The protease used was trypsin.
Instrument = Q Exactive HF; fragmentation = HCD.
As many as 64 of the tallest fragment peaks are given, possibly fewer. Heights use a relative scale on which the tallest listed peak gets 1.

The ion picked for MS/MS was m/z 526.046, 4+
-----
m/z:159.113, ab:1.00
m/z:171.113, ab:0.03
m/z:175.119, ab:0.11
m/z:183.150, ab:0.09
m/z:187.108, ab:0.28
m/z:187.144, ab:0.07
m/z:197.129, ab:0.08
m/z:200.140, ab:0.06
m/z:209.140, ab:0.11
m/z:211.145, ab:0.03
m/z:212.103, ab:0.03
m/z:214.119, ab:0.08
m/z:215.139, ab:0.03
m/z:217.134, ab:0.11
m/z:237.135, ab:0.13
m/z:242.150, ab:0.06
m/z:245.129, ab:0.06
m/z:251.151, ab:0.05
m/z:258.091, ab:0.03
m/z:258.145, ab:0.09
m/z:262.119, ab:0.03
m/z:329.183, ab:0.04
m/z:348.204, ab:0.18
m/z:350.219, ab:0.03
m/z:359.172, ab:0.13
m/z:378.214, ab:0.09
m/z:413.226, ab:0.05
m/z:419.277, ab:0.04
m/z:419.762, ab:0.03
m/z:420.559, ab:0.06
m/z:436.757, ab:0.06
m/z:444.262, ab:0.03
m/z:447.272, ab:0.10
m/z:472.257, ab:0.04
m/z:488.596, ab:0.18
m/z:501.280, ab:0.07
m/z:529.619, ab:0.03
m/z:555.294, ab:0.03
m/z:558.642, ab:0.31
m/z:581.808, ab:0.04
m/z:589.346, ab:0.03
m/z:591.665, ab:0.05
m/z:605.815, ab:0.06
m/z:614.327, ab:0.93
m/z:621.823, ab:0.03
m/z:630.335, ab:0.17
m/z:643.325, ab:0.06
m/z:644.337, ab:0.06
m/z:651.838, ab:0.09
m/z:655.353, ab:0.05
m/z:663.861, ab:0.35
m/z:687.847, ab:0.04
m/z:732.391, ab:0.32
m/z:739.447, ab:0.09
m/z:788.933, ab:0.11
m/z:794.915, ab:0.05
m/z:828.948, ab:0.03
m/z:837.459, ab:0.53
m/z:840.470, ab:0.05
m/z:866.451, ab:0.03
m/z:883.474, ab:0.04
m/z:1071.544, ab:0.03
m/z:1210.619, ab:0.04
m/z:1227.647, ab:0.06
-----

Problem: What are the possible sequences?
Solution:
#1 SVAAVPLHVPEEGLGVNTRR - 99%

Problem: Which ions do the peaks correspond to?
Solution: 159.113 a2, 171.113 internal VA, 175.119 y1, 183.150 internal PL-CO, 187.108 b2, 197.129 internal VP, 209.140 internal HV-CO, 211.145 internal PL, 214.119 internal VN, 237.135 internal HV, 242.150 internal VAA, 251.151 internal LH, 258.145 b3, 329.183 b4, 348.204 internal PLH, 350.219 internal LHV, 436.757 y8 2+, 447.272 internal VPLH, 488.596 y13 3+, 501.280 y9 2+, 558.642 y15 3+, 591.665 y16 3+, 605.815 y11-NH3 2+, 614.327 y11 2+, 655.353 y12-NH3 2+, 663.861 y12 2+, 732.391 y13 2+, 788.933 y14 2+, 828.948 y15-NH3 2+, 837.459 y15 2+, 1210.619 y11-NH3, 1227.647 y11

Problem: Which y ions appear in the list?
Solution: y1, y8, y9, y11, y12, y13, y14, y15 and y16.

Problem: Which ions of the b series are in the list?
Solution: b2, b3 and b4.

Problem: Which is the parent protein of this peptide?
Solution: Bifunctional protein GlmU (glmU, A0A0S4KVV4), residues 246 to 265.

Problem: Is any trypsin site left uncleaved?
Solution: 1: after R19.